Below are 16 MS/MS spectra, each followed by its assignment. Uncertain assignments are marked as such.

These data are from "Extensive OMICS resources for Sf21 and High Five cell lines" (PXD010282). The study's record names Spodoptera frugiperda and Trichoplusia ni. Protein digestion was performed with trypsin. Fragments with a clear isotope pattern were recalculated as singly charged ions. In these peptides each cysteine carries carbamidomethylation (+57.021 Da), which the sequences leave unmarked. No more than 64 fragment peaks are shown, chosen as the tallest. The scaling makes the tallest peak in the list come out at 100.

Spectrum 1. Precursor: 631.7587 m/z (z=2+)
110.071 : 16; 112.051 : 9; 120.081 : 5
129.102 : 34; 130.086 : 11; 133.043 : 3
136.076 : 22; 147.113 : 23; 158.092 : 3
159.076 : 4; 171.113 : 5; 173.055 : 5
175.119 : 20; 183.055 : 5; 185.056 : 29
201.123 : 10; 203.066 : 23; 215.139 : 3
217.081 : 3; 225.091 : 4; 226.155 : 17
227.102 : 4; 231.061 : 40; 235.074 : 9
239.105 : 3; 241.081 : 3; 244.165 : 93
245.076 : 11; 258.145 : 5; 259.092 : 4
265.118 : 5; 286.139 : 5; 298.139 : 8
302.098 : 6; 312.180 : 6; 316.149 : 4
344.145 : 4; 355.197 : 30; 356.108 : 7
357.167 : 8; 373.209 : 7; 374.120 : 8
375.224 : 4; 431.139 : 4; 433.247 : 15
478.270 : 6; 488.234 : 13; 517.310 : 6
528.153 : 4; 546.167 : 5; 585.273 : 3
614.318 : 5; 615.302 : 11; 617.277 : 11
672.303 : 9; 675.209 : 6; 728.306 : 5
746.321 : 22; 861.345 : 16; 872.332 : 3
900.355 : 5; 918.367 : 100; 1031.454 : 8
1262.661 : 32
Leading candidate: DDIGDEEDEPK via the M+1 peak
Reliability: near certain
Modifications: none
Share of listed intensity explained: 65%
Organism: Spodoptera frugiperda
Observed mass: 1261.503 Da (M+1 peak)
Order not fixed by the main ion series: none
Fragment assignments: 918.367 y8, 244.165 y2, 231.061 b2, 129.102 y1-H2O, 355.197 y3-H2O, 203.066 a2, 147.113 y1, 746.321 y6, 226.155 y2-H2O, 861.345 y7, 488.234 y4, 130.086 y1-NH3, 617.277 y5, 245.076 internal DE, 1031.454 y9, 374.120 internal DEE, 373.209 y3, 356.108 internal DEE-H2O, 302.098 internal GDE, 728.306 y6-H2O, 171.113 internal IG, 900.355 y8-H2O, 173.055 internal GD, 286.139 internal DIG, 259.092 internal EE, 344.145 b3, 227.102 internal EP, 431.139 internal GDEE, 316.149 a3, 241.081 internal EE-H2O, 217.081 internal DE-CO

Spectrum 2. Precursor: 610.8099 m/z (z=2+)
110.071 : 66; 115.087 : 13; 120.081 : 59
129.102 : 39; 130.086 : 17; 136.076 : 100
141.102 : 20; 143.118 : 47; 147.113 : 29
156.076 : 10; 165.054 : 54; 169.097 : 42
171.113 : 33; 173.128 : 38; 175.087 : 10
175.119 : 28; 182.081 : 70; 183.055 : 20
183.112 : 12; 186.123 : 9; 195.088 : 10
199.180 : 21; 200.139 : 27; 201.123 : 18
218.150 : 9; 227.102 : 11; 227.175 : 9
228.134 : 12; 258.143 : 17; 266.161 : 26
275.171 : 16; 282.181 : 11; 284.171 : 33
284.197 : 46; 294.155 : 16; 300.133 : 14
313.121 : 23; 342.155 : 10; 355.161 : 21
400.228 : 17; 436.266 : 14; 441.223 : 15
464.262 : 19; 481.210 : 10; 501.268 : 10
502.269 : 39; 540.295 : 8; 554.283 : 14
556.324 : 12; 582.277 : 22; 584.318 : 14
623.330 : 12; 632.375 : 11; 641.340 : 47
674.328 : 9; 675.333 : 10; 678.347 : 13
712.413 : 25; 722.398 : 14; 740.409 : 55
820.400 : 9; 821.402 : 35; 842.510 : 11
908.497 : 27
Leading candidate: VTVFHGVPAMY
Reliability: near certain
Modifications: none
Share of listed intensity explained: 43%
Observed mass: 1219.605 Da
Order not fixed by the main ion series: V1-T2, V3-H5, P8-A9
Fragment assignments: 136.076 immonium Y, 182.081 y1, 110.071 immonium H, 120.081 immonium F, 740.409 b7, 641.340 b6, 173.128 a2, 908.497 b9, 712.413 a7, 313.121 y2, 201.123 b2, 294.155 internal HGV, 441.223 internal VFHG, 584.318 b5, 722.398 b7-H2O, 183.112 b2-H2O, 623.330 b6-H2O, 556.324 a5, 282.181 b3-H2O, 342.155 internal FHG, 481.210 y4

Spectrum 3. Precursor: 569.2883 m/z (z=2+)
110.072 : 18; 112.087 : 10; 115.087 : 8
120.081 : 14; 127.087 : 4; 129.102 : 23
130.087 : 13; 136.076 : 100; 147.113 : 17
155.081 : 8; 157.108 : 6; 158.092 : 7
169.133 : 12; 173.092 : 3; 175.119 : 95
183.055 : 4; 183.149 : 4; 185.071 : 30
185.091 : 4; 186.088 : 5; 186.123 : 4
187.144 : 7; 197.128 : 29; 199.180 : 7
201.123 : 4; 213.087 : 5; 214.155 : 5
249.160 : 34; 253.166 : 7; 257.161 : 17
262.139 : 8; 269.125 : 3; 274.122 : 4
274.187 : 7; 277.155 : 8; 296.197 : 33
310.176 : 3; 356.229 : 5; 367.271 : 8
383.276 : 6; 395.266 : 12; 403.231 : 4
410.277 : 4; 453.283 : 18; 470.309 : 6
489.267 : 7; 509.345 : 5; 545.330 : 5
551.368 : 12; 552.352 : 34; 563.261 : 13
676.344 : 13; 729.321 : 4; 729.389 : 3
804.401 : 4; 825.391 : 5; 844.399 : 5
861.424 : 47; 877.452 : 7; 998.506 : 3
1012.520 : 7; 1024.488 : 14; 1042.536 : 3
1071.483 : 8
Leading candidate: LYGQLCLDR
Reliability: near certain
Modifications: only the fixed ones
Share of listed intensity explained: 44%
Observed mass: 1136.562 Da
Order not fixed by the main ion series: L7-D8
Fragment assignments: 136.076 immonium Y, 175.119 y1, 861.424 y7, 249.160 a2, 1024.488 y8, 676.344 y5, 563.261 y4, 112.087 immonium R-NH3, 277.155 b2, 158.092 y1-NH3, 157.108 y1-H2O, 186.088 internal GQ, 844.399 y7-NH3, 804.401 y6, 274.122 internal LC, 403.231 y3

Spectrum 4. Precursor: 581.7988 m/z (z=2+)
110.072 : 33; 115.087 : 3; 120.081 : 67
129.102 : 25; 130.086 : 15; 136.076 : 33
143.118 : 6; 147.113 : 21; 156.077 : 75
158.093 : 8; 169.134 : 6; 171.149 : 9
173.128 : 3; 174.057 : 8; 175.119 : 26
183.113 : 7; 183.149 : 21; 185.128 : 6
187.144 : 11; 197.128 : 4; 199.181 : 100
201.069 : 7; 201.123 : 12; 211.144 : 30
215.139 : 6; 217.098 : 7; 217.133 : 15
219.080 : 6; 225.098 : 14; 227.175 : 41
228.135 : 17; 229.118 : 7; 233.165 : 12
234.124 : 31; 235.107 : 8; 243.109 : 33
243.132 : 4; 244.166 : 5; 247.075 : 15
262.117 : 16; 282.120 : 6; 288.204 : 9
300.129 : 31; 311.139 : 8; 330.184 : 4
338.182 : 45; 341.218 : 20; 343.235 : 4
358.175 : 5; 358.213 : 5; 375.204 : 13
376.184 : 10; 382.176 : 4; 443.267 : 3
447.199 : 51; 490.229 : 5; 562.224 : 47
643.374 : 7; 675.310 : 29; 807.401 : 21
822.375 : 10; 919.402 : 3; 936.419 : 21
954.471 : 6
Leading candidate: ILNFIDFGSH
Reliability: near certain
Modifications: none
Share of listed intensity explained: 61%
Observed mass: 1161.583 Da
Order not fixed by the main ion series: none
Fragment assignments: 199.181 a2, 156.077 y1, 120.081 immonium F, 447.199 y4, 562.224 y5, 227.175 b2, 243.109 y2, 110.072 immonium H, 234.124 internal NF-CO, 300.129 y3, 675.310 y6, 936.419 y8, 341.218 b3, 228.135 internal LN, 262.117 internal NF, 225.098 y2-H2O, 375.204 internal LNF, 201.123 internal ID-CO, 376.184 internal FID, 822.375 y7, 229.118 internal ID, 282.120 y3-H2O, 490.229 internal NFID, 919.402 y8-NH3

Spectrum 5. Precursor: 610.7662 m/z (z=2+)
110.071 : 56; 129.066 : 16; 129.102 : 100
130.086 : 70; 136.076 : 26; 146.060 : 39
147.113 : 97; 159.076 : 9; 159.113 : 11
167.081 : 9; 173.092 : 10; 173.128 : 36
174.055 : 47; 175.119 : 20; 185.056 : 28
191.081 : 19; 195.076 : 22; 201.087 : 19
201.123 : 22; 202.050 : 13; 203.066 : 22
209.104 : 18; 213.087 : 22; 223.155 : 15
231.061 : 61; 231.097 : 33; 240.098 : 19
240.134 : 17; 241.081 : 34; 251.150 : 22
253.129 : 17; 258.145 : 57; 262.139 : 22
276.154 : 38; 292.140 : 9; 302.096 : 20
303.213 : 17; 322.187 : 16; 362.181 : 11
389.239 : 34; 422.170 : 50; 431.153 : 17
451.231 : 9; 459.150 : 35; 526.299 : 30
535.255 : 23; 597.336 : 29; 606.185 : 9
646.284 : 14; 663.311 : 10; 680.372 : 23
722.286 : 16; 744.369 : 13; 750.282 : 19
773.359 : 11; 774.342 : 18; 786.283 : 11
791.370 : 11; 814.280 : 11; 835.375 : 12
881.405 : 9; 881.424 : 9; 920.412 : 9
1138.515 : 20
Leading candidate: EEW[+31.9898]M[+15.9949]AHIEK
Reliability: very likely
Modifications: dioxidation on W3 and oxidation on M4
Share of listed intensity explained: 44%
Observed mass: 1219.518 Da
Order not fixed by the main ion series: E1-W3
Fragment assignments: 129.102 y1-H2O, 147.113 y1, 130.086 y1-NH3, 258.145 y2-H2O, 110.071 immonium H, 276.154 y2, 459.150 b3-H2O, 389.239 y3, 241.081 b2-H2O, 231.097 a2, 526.299 y4, 597.336 y5, 680.372 y6-CH4SO, 322.187 internal AHI, 744.369 y6, 814.280 b6-H2O, 606.185 b4-H2O, 451.231 internal AHIE

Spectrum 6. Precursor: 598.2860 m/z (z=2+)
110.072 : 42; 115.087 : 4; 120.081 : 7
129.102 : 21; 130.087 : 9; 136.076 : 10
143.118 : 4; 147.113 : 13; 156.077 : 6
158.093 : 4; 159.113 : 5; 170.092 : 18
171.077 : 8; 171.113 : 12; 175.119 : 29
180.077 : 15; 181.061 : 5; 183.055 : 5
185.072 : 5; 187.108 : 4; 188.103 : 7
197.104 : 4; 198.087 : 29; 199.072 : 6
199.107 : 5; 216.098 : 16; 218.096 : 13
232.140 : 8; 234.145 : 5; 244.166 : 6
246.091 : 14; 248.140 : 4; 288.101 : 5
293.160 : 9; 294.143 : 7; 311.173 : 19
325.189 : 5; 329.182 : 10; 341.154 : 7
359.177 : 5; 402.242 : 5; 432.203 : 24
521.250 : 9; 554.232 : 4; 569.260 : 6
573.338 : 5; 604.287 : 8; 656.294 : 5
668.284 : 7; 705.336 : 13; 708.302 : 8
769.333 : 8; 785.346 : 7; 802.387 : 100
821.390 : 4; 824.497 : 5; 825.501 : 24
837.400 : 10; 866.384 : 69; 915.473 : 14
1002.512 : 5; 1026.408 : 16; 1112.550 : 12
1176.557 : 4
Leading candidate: QSLPTM[+15.9949]CSVR via the M+1 peak
Reliability: near certain
Modifications: oxidation on M6
Share of listed intensity explained: 44%
Observed mass: 1194.557 Da (M+1 peak)
Order not fixed by the main ion series: Q1-S2, C7-V9
Fragment assignments: 802.387 y7-CH4SO, 866.384 y7, 175.119 y1, 198.087 b2-H2O, 311.173 b3-H2O, 216.098 b2, 915.473 y8-CH4SO, 705.336 y6-CH4SO, 329.182 b3, 521.250 y4, 769.333 y6, 604.287 y5-CH4SO, 668.284 y5, 188.103 a2, 199.072 b2-NH3, 158.093 y1-NH3

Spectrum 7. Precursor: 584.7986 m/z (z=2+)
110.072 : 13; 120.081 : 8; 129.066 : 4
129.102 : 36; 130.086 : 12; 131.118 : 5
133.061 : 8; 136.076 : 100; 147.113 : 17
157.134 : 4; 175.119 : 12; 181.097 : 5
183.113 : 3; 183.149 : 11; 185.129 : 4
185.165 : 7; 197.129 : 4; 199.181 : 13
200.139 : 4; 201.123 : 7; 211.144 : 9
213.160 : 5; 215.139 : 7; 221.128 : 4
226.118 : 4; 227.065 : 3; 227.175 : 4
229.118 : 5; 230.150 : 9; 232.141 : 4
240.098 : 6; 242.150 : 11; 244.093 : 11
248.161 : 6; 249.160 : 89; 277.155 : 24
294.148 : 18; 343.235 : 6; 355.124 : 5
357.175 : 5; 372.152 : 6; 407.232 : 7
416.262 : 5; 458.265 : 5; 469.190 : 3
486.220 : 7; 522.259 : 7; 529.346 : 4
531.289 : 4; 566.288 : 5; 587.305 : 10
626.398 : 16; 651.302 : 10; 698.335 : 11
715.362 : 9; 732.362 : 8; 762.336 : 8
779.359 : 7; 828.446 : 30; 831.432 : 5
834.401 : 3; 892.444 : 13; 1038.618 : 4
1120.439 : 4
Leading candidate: YIIQEDLM[+15.9949]K
Reliability: near certain
Modifications: oxidation on M8
Share of listed intensity explained: 66%
Observed mass: 1167.583 Da
Order not fixed by the main ion series: Y1-I2
Fragment assignments: 136.076 immonium Y, 249.160 a2, 129.102 y1-H2O, 828.446 y7-CH4SO, 277.155 b2, 294.148 y2, 147.113 y1, 892.444 y7, 199.181 internal II-CO, 130.086 y1-NH3, 242.150 internal IQ, 587.305 y5-CH4SO, 651.302 y5, 715.362 y6-CH4SO, 230.150 y2-CH4SO, 762.336 y6-NH3, 486.220 internal IQED, 779.359 y6, 407.232 y3, 522.259 y4, 201.123 internal DL-CO, 343.235 y3-CH4SO, 229.118 internal DL, 227.175 internal II

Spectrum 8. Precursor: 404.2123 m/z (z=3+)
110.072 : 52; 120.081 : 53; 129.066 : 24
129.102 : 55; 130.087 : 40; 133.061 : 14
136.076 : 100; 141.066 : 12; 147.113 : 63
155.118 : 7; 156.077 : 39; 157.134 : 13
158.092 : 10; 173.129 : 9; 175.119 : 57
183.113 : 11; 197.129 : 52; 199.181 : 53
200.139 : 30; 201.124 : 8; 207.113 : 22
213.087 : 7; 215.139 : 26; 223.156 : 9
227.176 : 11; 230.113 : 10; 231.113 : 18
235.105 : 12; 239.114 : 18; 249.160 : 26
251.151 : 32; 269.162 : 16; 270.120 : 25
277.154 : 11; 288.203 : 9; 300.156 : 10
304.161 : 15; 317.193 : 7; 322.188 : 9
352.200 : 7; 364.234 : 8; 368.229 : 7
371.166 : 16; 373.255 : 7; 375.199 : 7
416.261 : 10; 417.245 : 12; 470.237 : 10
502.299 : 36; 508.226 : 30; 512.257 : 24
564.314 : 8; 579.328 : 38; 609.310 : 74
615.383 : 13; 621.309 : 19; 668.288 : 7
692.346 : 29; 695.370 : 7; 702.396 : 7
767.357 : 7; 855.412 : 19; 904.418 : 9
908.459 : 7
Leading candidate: EIIYALHTHN
Reliability: near certain
Modifications: none
Share of listed intensity explained: 24%
Observed mass: 1209.615 Da
Order not fixed by the main ion series: E1-I3
Fragment assignments: 136.076 immonium Y, 110.072 immonium H, 508.226 y4, 692.346 y6, 215.139 a2, 270.120 y2, 621.309 y5, 855.412 y7, 371.166 y3, 133.061 y1, 322.188 internal ALH, 352.200 internal LHT

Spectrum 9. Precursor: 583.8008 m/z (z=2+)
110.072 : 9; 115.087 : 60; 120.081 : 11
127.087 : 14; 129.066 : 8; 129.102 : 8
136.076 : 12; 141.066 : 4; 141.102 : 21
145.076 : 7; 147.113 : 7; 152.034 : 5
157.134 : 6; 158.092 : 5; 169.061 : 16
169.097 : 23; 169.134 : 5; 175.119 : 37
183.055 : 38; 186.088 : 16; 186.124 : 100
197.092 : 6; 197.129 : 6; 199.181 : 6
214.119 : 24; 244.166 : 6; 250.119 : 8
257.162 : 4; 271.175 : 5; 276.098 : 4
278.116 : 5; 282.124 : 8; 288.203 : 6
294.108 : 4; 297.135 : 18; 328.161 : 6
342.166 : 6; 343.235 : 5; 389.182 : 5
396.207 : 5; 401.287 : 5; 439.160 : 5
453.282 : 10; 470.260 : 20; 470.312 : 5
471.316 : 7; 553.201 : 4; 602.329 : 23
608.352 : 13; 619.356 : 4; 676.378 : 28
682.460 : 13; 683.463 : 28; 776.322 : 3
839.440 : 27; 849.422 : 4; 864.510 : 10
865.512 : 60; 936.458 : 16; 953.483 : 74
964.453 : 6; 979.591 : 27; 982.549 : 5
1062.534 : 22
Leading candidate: NVNYGW[+31.9898]LIR
Reliability: very likely
Modifications: dioxidation on W6
Share of listed intensity explained: 40%
Observed mass: 1165.587 Da
Order not fixed by the main ion series: N1-V2
Fragment assignments: 186.124 a2, 953.483 y7, 175.119 y1, 676.378 y5, 839.440 y6, 214.119 b2, 602.329 y4-NH3, 936.458 y7-NH3, 136.076 immonium Y, 288.203 y2, 197.092 b2-NH3, 328.161 b3, 271.175 y2-NH3, 439.160 internal YGW[+31.9898], 158.092 y1-NH3, 389.182 internal GW[+31.9898]L, 401.287 y3, 553.201 internal NYGW[+31.9898], 619.356 y4

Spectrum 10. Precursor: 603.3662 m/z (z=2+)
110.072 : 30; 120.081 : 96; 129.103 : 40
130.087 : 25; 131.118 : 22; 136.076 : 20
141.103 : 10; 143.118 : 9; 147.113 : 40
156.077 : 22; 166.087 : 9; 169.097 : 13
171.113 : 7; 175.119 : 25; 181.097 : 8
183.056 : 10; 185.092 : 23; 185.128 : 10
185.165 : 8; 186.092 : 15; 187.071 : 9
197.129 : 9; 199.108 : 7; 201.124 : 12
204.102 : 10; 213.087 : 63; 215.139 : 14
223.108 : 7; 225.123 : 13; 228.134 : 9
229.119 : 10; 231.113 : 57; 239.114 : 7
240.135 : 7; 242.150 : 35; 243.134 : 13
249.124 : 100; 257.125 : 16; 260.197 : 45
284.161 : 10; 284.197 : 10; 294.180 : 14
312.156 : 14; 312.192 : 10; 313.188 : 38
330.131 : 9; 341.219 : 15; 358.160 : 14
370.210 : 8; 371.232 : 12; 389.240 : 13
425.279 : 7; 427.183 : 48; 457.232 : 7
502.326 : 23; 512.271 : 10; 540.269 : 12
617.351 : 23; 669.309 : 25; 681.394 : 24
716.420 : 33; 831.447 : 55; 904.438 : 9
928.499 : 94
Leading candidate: IQALVPTILTH
Reliability: likely
Observed mass: 1204.718 Da
Fragment assignments: 313.188 b3, 242.150 b2, 110.072 immonium H, 681.394 y6, 156.077 y1, 257.125 y2, 225.123 b2-NH3, 370.210 y3, 239.114 y2-H2O

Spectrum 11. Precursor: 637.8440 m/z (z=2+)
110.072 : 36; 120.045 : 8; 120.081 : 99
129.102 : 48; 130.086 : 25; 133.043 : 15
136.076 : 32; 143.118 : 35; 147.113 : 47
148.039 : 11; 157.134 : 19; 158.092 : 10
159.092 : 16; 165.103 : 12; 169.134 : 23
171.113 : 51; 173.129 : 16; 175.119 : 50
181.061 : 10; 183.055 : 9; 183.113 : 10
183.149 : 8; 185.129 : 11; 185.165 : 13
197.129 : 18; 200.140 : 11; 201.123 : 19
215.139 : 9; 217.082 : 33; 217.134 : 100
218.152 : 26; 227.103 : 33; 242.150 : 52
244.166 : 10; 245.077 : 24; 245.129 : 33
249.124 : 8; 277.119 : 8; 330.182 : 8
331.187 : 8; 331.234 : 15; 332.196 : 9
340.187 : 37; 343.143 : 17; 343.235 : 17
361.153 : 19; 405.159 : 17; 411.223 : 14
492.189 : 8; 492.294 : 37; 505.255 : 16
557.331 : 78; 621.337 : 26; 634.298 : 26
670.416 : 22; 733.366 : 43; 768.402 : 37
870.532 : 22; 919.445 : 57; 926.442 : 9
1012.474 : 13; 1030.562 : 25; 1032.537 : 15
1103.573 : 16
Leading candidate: AVALWVEAMQR via the M+1 peak
Reliability: near certain
Modifications: none
Share of listed intensity explained: 24%
Observed mass: 1273.673 Da (M+1 peak)
Order not fixed by the main ion series: A1-V2, A8-Q10
Fragment assignments: 919.445 y7, 242.150 b3, 171.113 b2, 175.119 y1, 733.366 y6, 143.118 a2, 634.298 y5, 1103.573 y9, 159.092 immonium W, 505.255 y4, 1032.537 y8, 158.092 y1-NH3
Likely interfering peptide: PFCSILPEIAK (2+, m/z 637.84): 147.113 y1, 218.152 y2, 245.129 b2, 331.234 y3, 405.159 b3, 492.189 b4, 557.331 y5, 670.416 y6, 870.532 y8, 1030.562 y9

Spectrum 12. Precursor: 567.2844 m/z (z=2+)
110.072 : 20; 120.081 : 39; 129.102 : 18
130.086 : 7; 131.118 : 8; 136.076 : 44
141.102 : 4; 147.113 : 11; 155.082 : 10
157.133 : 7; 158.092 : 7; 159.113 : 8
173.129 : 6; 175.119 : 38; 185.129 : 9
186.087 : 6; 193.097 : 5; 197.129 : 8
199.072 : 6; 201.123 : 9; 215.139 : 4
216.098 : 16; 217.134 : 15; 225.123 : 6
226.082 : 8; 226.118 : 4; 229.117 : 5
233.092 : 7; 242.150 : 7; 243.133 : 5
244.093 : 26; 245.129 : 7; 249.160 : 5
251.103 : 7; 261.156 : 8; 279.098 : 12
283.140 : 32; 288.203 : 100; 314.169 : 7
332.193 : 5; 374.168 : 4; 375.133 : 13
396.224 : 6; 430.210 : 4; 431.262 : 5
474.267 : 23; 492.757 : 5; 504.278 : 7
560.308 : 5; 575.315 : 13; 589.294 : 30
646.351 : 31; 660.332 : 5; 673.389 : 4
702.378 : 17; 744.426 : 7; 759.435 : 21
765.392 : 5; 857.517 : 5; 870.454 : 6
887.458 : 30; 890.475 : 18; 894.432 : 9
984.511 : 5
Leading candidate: NEMLAAITN[+0.9840]R
Reliability: toss-up
Alternatives: NEMLAALTN[+0.9840]R, toss-up
Observed mass: 1132.554 Da
Fragment assignments, taking the likeliest candidate: 175.119 y1, 646.351 y6, 244.093 b2, 759.435 y7, 890.475 y8, 216.098 a2, 375.133 b3, 575.315 y5, 226.082 b2-H2O, 158.092 y1-NH3, 504.278 y4, 374.168 y3-NH3

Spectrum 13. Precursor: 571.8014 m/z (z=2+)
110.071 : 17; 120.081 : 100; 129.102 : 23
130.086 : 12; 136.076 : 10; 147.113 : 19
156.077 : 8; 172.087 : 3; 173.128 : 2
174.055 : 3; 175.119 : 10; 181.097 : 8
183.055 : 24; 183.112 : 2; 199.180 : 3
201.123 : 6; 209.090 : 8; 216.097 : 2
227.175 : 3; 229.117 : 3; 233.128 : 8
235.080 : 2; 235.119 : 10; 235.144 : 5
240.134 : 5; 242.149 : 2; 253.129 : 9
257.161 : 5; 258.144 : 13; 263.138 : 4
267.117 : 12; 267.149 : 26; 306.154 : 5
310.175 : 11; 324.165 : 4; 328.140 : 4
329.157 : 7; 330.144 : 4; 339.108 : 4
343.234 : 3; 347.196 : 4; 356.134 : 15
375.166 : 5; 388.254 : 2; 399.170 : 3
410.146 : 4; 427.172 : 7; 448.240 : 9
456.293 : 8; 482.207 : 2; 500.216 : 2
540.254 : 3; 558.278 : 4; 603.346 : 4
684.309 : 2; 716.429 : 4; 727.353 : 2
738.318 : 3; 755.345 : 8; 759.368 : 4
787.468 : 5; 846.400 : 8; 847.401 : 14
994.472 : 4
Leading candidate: W[+31.9898]HALSGALQK
Reliability: very likely
Modifications: dioxidation on W1
Share of listed intensity explained: 28%
Observed mass: 1141.588 Da
Order not fixed by the main ion series: W1-H2, S5-G6, L8-Q9
Fragment assignments: 129.102 y1-H2O, 147.113 y1, 110.071 immonium H, 356.134 b2, 258.144 y2-NH3, 130.086 y1-NH3, 755.345 b7, 427.172 b3, 257.161 y2-H2O, 787.468 y8, 603.346 y6, 328.140 a2, 716.429 y7, 540.254 b4, 242.149 internal GAL, 684.309 b6, 388.254 y3, 216.097 internal SGA, 727.353 a7

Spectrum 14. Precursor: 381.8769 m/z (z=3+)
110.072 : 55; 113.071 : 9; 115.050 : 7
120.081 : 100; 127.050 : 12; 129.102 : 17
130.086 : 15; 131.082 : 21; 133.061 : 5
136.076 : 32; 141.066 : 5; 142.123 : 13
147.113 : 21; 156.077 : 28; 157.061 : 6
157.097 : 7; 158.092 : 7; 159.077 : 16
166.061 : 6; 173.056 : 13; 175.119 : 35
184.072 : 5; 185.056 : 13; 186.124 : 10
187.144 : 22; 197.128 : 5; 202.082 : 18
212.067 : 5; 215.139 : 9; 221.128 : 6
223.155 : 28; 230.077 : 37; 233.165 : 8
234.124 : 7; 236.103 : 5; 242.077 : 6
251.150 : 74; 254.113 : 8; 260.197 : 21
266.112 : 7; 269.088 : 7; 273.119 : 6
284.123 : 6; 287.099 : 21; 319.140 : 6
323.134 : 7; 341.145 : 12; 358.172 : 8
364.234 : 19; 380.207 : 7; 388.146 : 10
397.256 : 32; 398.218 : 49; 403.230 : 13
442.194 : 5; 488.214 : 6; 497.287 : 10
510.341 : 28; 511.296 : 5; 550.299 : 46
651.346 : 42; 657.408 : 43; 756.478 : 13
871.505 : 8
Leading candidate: TGNN[+0.9840]VFLHIK
Reliability: very likely
Modifications: deamidation on N4
Share of listed intensity explained: 45%
Observed mass: 1142.609 Da
Order not fixed by the main ion series: T1-G2
Fragment assignments: 120.081 immonium F, 110.072 immonium H, 398.218 internal FLH, 657.408 y5, 397.256 y3, 510.341 y4, 260.197 y2, 287.099 internal GNN[+0.9840], 131.082 a2, 147.113 y1, 364.234 internal LHI, 129.102 y1-H2O, 159.077 b2, 130.086 y1-NH3, 756.478 y6, 497.287 internal VFLH, 388.146 b4, 871.505 y7, 273.119 b3, 141.066 b2-H2O

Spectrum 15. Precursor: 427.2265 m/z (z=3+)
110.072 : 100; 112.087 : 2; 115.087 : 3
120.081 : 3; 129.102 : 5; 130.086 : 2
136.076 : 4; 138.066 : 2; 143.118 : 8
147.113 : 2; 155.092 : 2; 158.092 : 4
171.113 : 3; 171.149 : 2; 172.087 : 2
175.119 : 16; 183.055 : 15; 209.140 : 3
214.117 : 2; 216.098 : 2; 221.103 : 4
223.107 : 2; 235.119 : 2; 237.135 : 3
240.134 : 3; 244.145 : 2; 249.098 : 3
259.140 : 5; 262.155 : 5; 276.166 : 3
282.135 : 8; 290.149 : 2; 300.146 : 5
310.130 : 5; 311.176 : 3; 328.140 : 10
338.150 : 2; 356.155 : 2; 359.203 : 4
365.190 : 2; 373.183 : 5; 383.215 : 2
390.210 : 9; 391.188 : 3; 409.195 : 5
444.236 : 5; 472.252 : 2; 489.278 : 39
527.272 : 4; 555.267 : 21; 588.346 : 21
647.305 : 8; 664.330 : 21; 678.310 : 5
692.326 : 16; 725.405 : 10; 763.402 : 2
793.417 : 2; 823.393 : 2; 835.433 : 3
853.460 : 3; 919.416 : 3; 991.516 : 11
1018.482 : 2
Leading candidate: HW[+3.9949]VQHVVNTR
Reliability: very likely
Modifications: oxidation to kynurenine on W2
Share of listed intensity explained: 70%
Observed mass: 1278.658 Da
Order not fixed by the main ion series: H1-W2
Fragment assignments: 110.072 immonium H, 489.278 y4, 555.267 b4, 588.346 y5, 664.330 a5, 175.119 y1, 692.326 b5, 725.405 y6, 328.140 b2, 390.210 y3, 373.183 y3-NH3, 409.195 b3-H2O, 259.140 y2-NH3, 300.146 a2, 310.130 b2-H2O, 262.155 internal W[+3.9949]V-CO, 158.092 y1-NH3, 527.272 a4, 209.140 internal HV-CO, 276.166 y2, 237.135 internal HV, 853.460 y7, 112.087 immonium R-NH3, 290.149 internal W[+3.9949]V, 472.252 y4-NH3, 216.098 internal NT, 338.150 b5-NH3++, 214.117 internal VN

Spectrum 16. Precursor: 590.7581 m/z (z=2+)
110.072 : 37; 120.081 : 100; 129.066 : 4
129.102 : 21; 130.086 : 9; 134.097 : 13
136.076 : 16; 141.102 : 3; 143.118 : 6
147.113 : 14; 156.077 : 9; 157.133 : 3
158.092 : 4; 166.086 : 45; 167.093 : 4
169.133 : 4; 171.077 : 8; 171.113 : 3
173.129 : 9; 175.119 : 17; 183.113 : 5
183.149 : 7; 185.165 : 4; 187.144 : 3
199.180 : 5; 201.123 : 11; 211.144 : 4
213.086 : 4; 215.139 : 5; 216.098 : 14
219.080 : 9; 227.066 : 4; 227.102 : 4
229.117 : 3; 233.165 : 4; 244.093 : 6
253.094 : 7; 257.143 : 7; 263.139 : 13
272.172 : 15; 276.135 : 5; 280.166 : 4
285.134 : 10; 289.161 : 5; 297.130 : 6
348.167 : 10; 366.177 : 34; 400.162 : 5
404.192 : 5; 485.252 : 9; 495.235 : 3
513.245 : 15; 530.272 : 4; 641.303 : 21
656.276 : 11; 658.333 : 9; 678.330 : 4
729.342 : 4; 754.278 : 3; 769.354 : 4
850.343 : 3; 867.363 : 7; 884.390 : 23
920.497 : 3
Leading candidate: LDHFQQDMF
Reliability: near certain
Modifications: none
Share of listed intensity explained: 56%
Observed mass: 1179.502 Da
Order not fixed by the main ion series: L1-D2, Q6-D7
Fragment assignments: 120.081 immonium F, 166.086 y1, 110.072 immonium H, 366.177 b3, 884.390 b7, 641.303 b5, 513.245 b4, 216.098 internal QD-CO, 201.123 a2, 348.167 b3-H2O, 285.134 internal HF, 485.252 a4, 867.363 b7-NH3, 253.094 internal DH, 244.093 internal QD, 297.130 y2, 276.135 internal FQ, 400.162 internal DHF, 404.192 internal FQQ, 229.117 b2, 495.235 b4-H2O